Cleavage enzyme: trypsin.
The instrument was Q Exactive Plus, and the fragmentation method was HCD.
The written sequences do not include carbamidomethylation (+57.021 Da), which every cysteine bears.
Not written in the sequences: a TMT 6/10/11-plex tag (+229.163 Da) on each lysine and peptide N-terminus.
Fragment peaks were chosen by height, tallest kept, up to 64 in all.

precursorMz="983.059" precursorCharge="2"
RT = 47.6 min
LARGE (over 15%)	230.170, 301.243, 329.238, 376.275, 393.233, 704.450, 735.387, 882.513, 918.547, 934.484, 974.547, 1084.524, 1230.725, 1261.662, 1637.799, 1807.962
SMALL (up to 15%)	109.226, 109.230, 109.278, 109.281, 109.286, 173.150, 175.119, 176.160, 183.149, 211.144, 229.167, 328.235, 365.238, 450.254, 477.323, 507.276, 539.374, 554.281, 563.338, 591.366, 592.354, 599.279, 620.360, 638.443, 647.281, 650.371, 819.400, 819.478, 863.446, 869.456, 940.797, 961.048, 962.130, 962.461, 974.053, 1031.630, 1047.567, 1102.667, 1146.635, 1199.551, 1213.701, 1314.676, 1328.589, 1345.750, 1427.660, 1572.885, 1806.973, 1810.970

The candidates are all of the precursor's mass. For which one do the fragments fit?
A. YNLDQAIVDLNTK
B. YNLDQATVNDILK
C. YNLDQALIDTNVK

The peptide is YNLDQAIVDLNTK (A).

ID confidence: 99%
Assigned peaks:
ion	m/z
y1	376.28
y2	477.32
y3	591.37
y4	704.45
y5	819.48
y6	918.55
y7	1031.63
y8	1102.67
y9	1230.73
y10	1345.75
y12	1572.89
b1	393.23
b2	507.28
b3	620.36
b4	735.39
b5	863.45
b6	934.48
b7	1047.57
b8	1146.64
b9	1261.66
y9-17	1213.70
a1	365.24
parent-18^2	974.05
parent-17^2	974.55
whole tag	230.17
Apparently also in the isolation window: VPLVEDPYIVNYCR (2+, m/z 983.52): y1 175.12, b3 539.37, b4 638.44, b6 882.51, y8 1084.52, y9 1199.55, y10 1328.59, y11 1427.66, y13 1637.80